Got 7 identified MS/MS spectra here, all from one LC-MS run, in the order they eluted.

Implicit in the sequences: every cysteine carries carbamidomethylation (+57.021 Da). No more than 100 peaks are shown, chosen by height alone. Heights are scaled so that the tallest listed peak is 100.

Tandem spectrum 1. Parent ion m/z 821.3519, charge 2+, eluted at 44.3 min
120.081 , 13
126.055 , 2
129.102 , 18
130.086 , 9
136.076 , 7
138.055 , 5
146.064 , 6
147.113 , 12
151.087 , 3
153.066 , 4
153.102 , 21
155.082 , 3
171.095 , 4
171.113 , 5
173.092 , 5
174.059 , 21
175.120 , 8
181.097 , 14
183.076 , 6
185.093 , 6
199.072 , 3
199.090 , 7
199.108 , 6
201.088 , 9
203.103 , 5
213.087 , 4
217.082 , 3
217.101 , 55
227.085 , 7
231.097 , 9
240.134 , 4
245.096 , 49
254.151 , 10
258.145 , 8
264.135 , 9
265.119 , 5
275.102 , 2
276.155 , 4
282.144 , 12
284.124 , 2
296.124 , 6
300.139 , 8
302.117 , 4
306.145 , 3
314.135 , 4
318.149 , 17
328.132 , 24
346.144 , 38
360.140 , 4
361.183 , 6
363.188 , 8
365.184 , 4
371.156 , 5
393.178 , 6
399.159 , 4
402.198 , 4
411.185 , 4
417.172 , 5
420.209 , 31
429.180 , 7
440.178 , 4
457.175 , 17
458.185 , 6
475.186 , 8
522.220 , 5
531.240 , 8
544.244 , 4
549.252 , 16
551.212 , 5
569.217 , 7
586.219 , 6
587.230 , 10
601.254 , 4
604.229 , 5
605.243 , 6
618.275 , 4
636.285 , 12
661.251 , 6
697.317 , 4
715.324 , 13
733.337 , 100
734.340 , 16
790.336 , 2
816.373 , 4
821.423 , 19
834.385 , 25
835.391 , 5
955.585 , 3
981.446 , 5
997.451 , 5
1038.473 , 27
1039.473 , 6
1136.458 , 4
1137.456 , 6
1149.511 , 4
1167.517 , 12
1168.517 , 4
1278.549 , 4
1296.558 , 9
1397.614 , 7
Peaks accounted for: y1 = 147.113 | y2 = 276.155 | y3 = 363.188 | y4 = 420.209 | y5 = 549.252 | y6 = 636.285 | y7 = 733.337 | y8 = 834.385 | y9 = 981.446 | y10 = 1038.473 | y11 = 1167.517 | y12 = 1296.558 | y13 = 1397.614 | b1 = 174.059 | b2 = 245.096 | b3 = 346.144 | b4 = 475.186 | b5 = 604.229 | b6 = 661.251 | y1-H2O = 129.102 | y1-NH3 = 130.086 | y2-H2O = 258.145 | y4-H2O = 402.198 | y5-H2O = 531.240 | y6-H2O = 618.275 | y7-H2O = 715.324 | y8-H2O = 816.373 | y11-H2O = 1149.511 | y12-H2O = 1278.549 | b2-CH4SO = 181.097 | b2-H2O = 227.085 | b3-CH4SO = 282.144 | b3-H2O = 328.132 | b4-CH4SO = 411.185 | b4-H2O = 457.175 | b5-H2O = 586.219 | a1 = 146.064 | a2 = 217.101 | a3 = 318.149 | int(AT-H2O) = 155.082 | int(TP-CO) = 171.113 | int(AT) = 173.092 | int(PS) = 185.093 | int(SE-H2O) = 199.072 | int(TP) = 199.108 | int(TE-CO) = 203.103 | int(TE-H2O) = 213.087 | int(SE) = 217.082 | int(TE) = 231.097 | int(PSE-H2O) = 296.124 | int(GFT) = 306.145 | int(PSE) = 314.135 | int(TEE) = 360.140 | int(PSEG) = 371.156 | int(PSEGSE) = 587.230 | F immonium = 120.081 | y7 13C = 734.340 | y8 13C = 835.391 | y10 13C = 1039.473 | y11 13C = 1168.517
Peptide call: [Delta:H(2)C(2)]-M[Oxidation]ATEEGFTPSEGSEK (0.90)
Monoisotopic mass: 1640.6876 Da
Order not fixed by the main ion series: none

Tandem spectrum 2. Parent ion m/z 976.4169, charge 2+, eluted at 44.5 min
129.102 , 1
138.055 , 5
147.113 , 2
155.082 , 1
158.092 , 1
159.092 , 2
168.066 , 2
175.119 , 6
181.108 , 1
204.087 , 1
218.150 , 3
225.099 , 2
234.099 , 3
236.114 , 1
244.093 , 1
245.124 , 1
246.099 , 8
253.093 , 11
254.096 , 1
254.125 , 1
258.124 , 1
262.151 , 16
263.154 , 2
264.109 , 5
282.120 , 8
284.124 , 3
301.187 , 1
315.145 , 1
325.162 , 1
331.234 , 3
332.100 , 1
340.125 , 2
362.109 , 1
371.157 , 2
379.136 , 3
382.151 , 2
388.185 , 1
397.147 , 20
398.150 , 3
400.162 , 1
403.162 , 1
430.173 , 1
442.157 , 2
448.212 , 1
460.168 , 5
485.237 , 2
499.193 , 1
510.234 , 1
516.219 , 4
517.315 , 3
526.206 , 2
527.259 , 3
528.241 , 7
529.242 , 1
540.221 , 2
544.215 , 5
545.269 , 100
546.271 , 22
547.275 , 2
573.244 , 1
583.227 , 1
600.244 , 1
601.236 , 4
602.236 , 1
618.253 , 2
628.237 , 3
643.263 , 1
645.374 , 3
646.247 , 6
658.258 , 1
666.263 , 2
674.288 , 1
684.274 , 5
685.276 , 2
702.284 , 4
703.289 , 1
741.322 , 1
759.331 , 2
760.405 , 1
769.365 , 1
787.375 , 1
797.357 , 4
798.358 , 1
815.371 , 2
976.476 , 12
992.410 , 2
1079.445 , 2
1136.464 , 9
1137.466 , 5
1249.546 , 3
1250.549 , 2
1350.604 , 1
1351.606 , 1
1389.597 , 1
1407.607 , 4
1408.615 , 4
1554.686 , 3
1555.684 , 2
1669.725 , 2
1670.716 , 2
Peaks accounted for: y1 = 175.119 | y2 = 262.151 | y4 = 448.212 | y5 = 545.269 | y10 = 992.410 | y11 = 1079.445 | y11 2+ = 540.221 | y12 = 1136.464 | y13 = 1249.546 | y14 = 1350.604 | y15 = 1407.607 | y16 = 1554.686 | y17 = 1669.725 | b3 = 282.120 | b4 = 397.147 | b5 = 544.215 | b6 = 601.236 | b7 = 702.284 | b8 = 815.371 | y1-NH3 = 158.092 | y2-NH3 = 245.124 | y5-H2O = 527.259 | y5-NH3 = 528.241 | y6-NH3 = 643.263 | y15-H2O = 1389.597 | b3-H2O = 264.109 | b4-H2O = 379.136 | b5-H2O = 526.206 | b6-H2O = 583.227 | b7-H2O = 684.274 | b8-H2O = 797.357 | a3 = 254.125 | a5 = 516.219 | a6 = 573.244 | a7 = 674.288 | a8 = 787.375 | int(PG) = 155.082 | int(SH) = 225.099 | int(HD) = 253.093 | int(PGE) = 284.124 | int(SHD) = 340.125 | int(PGES) = 371.157 | int(HDF) = 400.162 | int(HD) 13C = 254.096 | y2 13C = 263.154 | b4 13C = 398.150 | y5-NH3 13C = 529.242 | y5 13C = 546.271 | y5 13C2 = 547.275 | b6 13C = 602.236 | b7-H2O 13C = 685.276 | b7 13C = 703.289 | b8-H2O 13C = 798.358 | y12 13C = 1137.466 | y13 13C = 1250.549 | y14 13C = 1351.606 | y15 13C = 1408.615 | y16 13C = 1555.684 | y17 13C = 1670.716
Peptide call: GSHDFGTIGSGGSMDPGESR selected as M+1 (0.99)
Monoisotopic mass: 1949.8174 Da
Order not fixed by the main ion series: G1-H3, G11-D15, G17-E18

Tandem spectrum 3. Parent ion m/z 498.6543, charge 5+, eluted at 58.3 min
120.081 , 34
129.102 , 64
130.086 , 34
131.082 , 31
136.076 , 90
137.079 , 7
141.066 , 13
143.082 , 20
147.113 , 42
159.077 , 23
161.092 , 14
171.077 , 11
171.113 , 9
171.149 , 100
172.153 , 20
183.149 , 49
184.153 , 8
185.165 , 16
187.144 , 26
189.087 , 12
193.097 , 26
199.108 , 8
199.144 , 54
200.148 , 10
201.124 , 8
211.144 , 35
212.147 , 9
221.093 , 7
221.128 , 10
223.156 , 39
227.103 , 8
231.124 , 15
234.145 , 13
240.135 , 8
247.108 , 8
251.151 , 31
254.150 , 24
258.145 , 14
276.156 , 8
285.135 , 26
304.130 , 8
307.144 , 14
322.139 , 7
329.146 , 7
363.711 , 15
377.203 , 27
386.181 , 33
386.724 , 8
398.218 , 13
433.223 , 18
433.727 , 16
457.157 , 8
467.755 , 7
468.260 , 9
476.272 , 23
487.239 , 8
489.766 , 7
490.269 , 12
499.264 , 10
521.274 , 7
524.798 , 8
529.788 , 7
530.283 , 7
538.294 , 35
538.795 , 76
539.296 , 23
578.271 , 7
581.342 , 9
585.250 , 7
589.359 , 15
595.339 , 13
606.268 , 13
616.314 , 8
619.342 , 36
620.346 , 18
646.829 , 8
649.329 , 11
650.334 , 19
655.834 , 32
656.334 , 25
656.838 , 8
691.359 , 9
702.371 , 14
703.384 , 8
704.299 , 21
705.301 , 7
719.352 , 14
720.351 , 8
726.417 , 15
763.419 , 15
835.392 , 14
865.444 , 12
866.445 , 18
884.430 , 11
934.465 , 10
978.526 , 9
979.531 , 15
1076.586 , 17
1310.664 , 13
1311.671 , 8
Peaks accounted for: y1 = 147.113 | y2 = 276.156 | y3 = 377.203 | y4 = 476.272 | y5 = 589.359 | y6 = 726.417 | y6 2+ = 363.711 | y11 = 1310.664 | y11 2+ = 655.834 | b2 = 159.077 | y1-H2O = 129.102 | y1-NH3 = 130.086 | y2-H2O = 258.145 | y11-H2O 2+ = 646.829 | b2-H2O = 141.066 | b4-H2O = 329.146 | a2 = 131.082 | int(GYT-H2O) = 304.130 | int(GYT) = 322.139 | int(TFH) = 386.181 | int(FHI) = 398.218 | int(PEDD) = 457.157 | int(TFHI) = 499.264 | int(PEDDK) = 585.250 | F immonium = 120.081 | Y immonium = 136.076 | Y immonium 13C = 137.079 | y11 2+ 13C = 656.334 | y11 2+ 13C2 = 656.838 | y11 13C = 1311.671
Peptide call: GTSTLGYTFHIPEDDKHIVTEK selected as M+1 (0.90)
Monoisotopic mass: 2487.2282 Da
Order not fixed by the main ion series: G1-T2, S3-I11, P12-K16

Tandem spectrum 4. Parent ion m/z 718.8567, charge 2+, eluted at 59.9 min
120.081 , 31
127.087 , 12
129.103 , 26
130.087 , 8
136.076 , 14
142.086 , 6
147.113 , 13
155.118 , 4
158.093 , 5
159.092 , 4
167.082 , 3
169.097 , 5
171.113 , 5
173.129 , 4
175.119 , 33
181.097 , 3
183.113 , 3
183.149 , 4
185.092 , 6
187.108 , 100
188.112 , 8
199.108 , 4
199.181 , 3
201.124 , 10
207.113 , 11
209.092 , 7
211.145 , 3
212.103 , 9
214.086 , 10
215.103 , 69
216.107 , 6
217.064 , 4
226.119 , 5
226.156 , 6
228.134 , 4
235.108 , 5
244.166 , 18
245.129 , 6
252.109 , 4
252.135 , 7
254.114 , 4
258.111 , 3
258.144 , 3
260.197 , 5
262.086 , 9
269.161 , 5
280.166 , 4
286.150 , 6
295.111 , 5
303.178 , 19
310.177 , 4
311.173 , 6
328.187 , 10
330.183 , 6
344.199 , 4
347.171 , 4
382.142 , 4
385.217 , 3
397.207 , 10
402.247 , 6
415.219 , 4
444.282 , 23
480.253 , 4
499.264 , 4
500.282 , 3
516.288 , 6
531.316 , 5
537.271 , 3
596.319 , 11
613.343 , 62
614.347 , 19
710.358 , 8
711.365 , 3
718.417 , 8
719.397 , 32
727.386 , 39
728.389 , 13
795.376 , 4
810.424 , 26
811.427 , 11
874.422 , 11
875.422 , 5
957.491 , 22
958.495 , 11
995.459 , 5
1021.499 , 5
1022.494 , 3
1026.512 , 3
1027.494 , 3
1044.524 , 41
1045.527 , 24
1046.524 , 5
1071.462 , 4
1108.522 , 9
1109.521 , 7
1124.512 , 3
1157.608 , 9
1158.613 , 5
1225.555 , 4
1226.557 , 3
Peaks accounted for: y1 = 175.119 | y2 = 303.178 | y3 = 402.247 | y4 = 516.288 | y5 = 613.343 | y6 = 727.386 | y7 = 874.422 | y8 = 1021.499 | y9 = 1108.522 | b2 = 215.103 | b3 = 328.187 | b4 = 415.219 | y1-NH3 = 158.093 | y2-NH3 = 286.150 | y3-NH3 = 385.217 | y4-NH3 = 499.264 | y5-NH3 = 596.319 | y6-NH3 = 710.358 | y7-CH4SO = 810.424 | y8-CH4SO = 957.491 | y9-CH4SO = 1044.524 | y10-CH4SO = 1157.608 | b3-H2O = 310.177 | b4-H2O = 397.207 | a2 = 187.108 | int(LS-CO) = 173.129 | int(LS-H2O) = 183.113 | int(LS) = 201.124 | int(SF-CO) = 207.113 | int(NP) = 212.103 | int(VQ) = 228.134 | int(SF) = 235.108 | int(M[Oxidation]N) = 262.086 | int(FM[Oxidation]) = 295.111 | int(PNV) = 311.173 | int(SFM[Oxidation]) = 382.142 | F immonium = 120.081 | a2 13C = 188.112 | b2 13C = 216.107 | y5 13C = 614.347 | y6-NH3 13C = 711.365 | y6 13C = 728.389 | y7-CH4SO 13C = 811.427 | y7 13C = 875.422 | y8-CH4SO 13C = 958.495 | y8 13C = 1022.494 | y9-CH4SO 13C = 1045.527 | y9-CH4SO 13C2 = 1046.524 | y9 13C = 1109.521 | y10-CH4SO 13C = 1158.613
Peptide call: DVLSFM[Oxidation]NPNVQR selected as M+1 (0.99)
Monoisotopic mass: 1434.6925 Da
Order not fixed by the main ion series: D1-V2

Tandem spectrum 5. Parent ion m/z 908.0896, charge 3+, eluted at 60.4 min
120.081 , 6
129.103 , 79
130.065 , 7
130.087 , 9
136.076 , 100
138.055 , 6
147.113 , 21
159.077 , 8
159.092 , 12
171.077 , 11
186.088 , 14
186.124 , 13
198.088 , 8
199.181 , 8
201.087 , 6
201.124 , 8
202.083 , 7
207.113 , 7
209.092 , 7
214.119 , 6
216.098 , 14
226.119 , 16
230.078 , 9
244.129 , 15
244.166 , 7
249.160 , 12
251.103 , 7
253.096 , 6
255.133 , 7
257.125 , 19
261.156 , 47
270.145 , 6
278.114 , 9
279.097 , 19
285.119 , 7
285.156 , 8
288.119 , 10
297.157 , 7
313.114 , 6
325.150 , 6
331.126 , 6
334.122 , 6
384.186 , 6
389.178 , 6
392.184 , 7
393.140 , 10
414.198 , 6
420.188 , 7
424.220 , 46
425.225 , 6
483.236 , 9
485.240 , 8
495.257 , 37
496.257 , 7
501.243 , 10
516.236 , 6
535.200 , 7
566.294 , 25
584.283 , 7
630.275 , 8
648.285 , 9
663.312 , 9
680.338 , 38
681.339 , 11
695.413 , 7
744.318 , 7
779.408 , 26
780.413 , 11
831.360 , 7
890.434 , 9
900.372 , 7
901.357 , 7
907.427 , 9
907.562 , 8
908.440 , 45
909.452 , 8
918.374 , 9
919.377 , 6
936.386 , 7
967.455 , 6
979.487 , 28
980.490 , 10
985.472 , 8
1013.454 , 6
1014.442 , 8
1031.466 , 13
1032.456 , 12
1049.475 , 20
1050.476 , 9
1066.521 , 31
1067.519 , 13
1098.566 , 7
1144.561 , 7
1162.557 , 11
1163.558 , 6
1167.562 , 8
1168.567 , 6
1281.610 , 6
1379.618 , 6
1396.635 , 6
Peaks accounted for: y1 = 147.113 | y2 = 261.156 | y3 = 424.220 | y4 = 495.257 | y5 = 566.294 | y6 = 680.338 | y7 = 779.408 | y9 = 979.487 | y10 = 1066.521 | y11 = 1167.562 | y11 2+ = 584.283 | y12 = 1281.610 | y13 = 1396.635 | b4 = 501.243 | b5 = 648.285 | b8 = 936.386 | b9 = 1049.475 | b10 = 1162.557 | b11 2+ = 663.312 | y1-H2O = 129.103 | y1-NH3 = 130.087 | y2-NH3 = 244.129 | y8-H2O = 890.434 | y13-NH3 = 1379.618 | b3-H2O = 297.157 | b4-H2O = 483.236 | b5-H2O = 630.275 | b6-H2O = 744.318 | b8-H2O = 918.374 | b9-CH4SO = 985.472 | b9-H2O = 1031.466 | b9-NH3 = 1032.456 | b9-H2O 2+ = 516.236 | b10-CH4SO = 1098.566 | a2 = 159.077 | int(NA) = 186.088 | int(GK) = 186.124 | int(NT-H2O) = 198.088 | int(AE) = 201.087 | int(SL) = 201.124 | int(NS) = 202.083 | int(VN) = 214.119 | int(NT) = 216.098 | int(DN) = 230.078 | int(YD-CO) = 251.103 | int(NAA) = 257.125 | int(YN) = 278.114 | int(YD) = 279.097 | int(VNA) = 285.156 | int(SAE) = 288.119 | int(DNT-H2O) = 313.114 | int(DNT) = 331.126 | int(WM[Oxidation]) = 334.122 | int(IYD) = 392.184 | int(YDN) = 393.140 | int(AEVN) = 414.198 | int(NAAY) = 420.188 | int(WM[Oxidation]NS) = 535.200 | Y immonium = 136.076 | W immonium = 159.092 | y3 13C = 425.225 | y4 13C = 496.257 | y6 13C = 681.339 | y7 13C = 780.413 | b8-H2O 13C = 919.377 | y9 13C = 980.490 | b9 13C = 1050.476 | y10 13C = 1067.519 | b10 13C = 1163.558 | y11 13C = 1168.567
Peptide call: EGKWM[Oxidation]NSSLIYDNTSAEVNAAYNK selected as M+1 (0.99)
Monoisotopic mass: 2720.2388 Da
Order not fixed by the main ion series: E1-W4, N6-S8, A16-E17

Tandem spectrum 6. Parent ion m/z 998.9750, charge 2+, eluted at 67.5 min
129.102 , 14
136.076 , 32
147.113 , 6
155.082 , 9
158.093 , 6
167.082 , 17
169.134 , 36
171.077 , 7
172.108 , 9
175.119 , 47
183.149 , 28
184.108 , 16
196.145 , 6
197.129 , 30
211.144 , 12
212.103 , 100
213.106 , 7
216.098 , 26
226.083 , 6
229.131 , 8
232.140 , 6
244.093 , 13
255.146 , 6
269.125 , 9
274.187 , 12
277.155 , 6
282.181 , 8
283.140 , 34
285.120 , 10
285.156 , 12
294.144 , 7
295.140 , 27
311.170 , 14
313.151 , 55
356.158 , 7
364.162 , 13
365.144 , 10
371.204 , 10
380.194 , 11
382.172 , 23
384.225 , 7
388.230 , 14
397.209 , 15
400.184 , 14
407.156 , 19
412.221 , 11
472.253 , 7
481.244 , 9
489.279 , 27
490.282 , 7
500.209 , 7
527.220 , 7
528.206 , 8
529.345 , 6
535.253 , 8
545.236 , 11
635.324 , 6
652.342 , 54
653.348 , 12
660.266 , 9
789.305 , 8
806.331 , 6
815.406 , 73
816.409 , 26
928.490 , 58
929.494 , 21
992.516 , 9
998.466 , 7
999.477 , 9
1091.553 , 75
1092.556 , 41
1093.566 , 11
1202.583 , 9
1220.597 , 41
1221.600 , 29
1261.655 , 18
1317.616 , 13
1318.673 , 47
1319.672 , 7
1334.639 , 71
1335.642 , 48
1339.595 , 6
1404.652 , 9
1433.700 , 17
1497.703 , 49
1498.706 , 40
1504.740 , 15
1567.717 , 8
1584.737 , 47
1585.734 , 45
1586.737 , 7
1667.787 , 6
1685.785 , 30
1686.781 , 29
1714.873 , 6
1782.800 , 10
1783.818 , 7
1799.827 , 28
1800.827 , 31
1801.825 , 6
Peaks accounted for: y1 = 175.119 | y2 = 274.187 | y3 = 388.230 | y4 = 489.279 | y5 = 652.342 | y6 = 815.406 | y7 = 928.490 | y8 = 1091.553 | y9 = 1220.597 | y10 = 1334.639 | y11 = 1497.703 | y12 = 1584.737 | y13 = 1685.785 | y14 = 1799.827 | b2 = 197.129 | b3 = 311.170 | b4 = 412.221 | y1-NH3 = 158.093 | y3-NH3 = 371.204 | y4-NH3 = 472.253 | y9-H2O = 1202.583 | y10-NH3 = 1317.616 | y12-NH3 = 1567.717 | y13-H2O = 1667.787 | y14-NH3 = 1782.800 | b3-NH3 = 294.144 | b5-H2O = 481.244 | a2 = 169.134 | a4 = 384.225 | int(PN-CO) = 184.108 | int(PN) = 212.103 | int(NT) = 216.098 | int(NE-H2O) = 226.083 | int(NE) = 244.093 | int(YL) = 277.155 | int(PNT-H2O) = 295.140 | int(PNT) = 313.151 | int(SYN) = 365.144 | int(PNTS) = 400.184 | int(YNE) = 407.156 | Y immonium = 136.076 | int(PN) 13C = 213.106 | y4 13C = 490.282 | y5 13C = 653.348 | y6 13C = 816.409 | y7 13C = 929.494 | y8 13C = 1092.556 | y8 13C2 = 1093.566 | y9 13C = 1221.600 | y10 13C = 1335.642 | y11 13C = 1498.706 | y12 13C = 1585.734 | y12 13C2 = 1586.737 | y13 13C = 1686.781 | y14-NH3 13C = 1783.818 | y14 13C = 1800.827 | y14 13C2 = 1801.825
Peptide call: VPNTSYNEYLYYTNVR selected as M+1 (0.99)
Monoisotopic mass: 1994.9374 Da
Order not fixed by the main ion series: V1-P2

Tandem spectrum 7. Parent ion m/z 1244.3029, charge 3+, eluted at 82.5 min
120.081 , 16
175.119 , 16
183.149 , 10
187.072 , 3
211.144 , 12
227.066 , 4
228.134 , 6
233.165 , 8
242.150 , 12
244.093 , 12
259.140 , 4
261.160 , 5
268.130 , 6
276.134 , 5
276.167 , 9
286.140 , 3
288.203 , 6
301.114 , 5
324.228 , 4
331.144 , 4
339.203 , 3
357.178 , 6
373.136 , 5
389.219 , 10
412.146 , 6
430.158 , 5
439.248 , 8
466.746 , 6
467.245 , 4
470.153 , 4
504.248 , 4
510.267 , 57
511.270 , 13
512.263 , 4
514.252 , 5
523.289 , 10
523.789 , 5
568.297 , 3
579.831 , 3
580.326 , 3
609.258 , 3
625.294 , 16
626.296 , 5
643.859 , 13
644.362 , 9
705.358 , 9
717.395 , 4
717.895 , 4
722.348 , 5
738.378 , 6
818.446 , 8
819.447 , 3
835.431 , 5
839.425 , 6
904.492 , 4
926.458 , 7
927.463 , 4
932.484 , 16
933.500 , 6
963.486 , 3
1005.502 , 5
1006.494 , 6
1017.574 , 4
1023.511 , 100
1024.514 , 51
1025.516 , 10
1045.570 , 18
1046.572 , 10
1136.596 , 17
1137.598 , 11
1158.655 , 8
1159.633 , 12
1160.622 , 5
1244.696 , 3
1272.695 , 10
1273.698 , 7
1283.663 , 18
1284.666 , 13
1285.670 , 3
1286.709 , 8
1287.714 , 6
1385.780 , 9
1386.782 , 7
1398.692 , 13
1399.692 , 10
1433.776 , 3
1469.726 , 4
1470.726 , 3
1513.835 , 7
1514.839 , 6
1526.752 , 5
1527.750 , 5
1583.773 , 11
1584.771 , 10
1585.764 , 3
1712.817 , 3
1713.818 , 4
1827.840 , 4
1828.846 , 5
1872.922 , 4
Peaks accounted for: y1 = 175.119 | y2 = 276.167 | y4 = 510.267 | y5 = 625.294 | y6 = 738.378 | y7 = 839.425 | y8 = 926.458 | y9 = 1023.511 | y9 2+ = 512.263 | y10 = 1136.596 | y11 = 1283.663 | y12 = 1398.692 | y13 = 1469.726 | y14 = 1526.752 | y15 = 1583.773 | y16 = 1712.817 | y17 = 1827.840 | b3 = 228.134 | b9 = 932.484 | b9 2+ = 466.746 | b10 = 1045.570 | b10 2+ = 523.289 | b12 = 1272.695 | b13 = 1385.780 | b14 = 1513.835 | y2-NH3 = 259.140 | y9-H2O = 1005.502 | y9-NH3 = 1006.494 | a9 = 904.492 | a10 = 1017.574 | a12 = 1244.696 | int(PL-CO) = 183.149 | int(EG) = 187.072 | int(PL) = 211.144 | int(FL-CO) = 233.165 | int(LQ) = 242.150 | int(QD) = 244.093 | int(FL) = 261.160 | int(PST-H2O) = 268.130 | int(QF) = 276.134 | int(PST) = 286.140 | int(GGAD) = 301.114 | int(PLL) = 324.228 | int(LQD) = 357.178 | int(QDE) = 373.136 | int(LQF) = 389.219 | int(QDEG) = 430.158 | int(FLQD) = 504.248 | int(PSTID) = 514.252 | int(PLLDE) = 568.297 | int(PLLDEH) = 705.358 | F immonium = 120.081 | b9 2+ 13C = 467.245 | y4 13C = 511.270 | b10 2+ 13C = 523.789 | y5 13C = 626.296 | y8 13C = 927.463 | y9 13C = 1024.514 | y9 13C2 = 1025.516 | b10 13C = 1046.572 | y10 13C = 1137.598 | b12 13C = 1273.698 | y11 13C = 1284.666 | y11 13C2 = 1285.670 | b13 13C = 1386.782 | y12 13C = 1399.692 | y13 13C = 1470.726 | b14 13C = 1514.839 | y14 13C = 1527.750 | y15 13C = 1584.771 | y15 13C2 = 1585.764 | y16 13C = 1713.818 | y17 13C = 1828.846
Peptide call: AGVPLLDEHINLLQFLQDEGGADFLPSTIDAYTR selected as M+2 (0.90); else AGVPLLDEHILNLQFLQDEGGADFLPSTIDAYTR selected as M+2 (0.05)
These differ by one swap of neighbours.
Monoisotopic mass: 3727.8734 Da
Order not fixed by the main ion series: A1-V3, P4-H9, N11-L12, F15-Q17, A31-Y32

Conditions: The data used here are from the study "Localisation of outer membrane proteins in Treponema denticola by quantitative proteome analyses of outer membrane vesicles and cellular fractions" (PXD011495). Organism of origin: Treponema denticola ATCC 35405. Recorded for this sample: strain: ATCC 35405. Digestion of the proteins employed trypsin. Fragmentation: HCD; instrument: Q Exactive.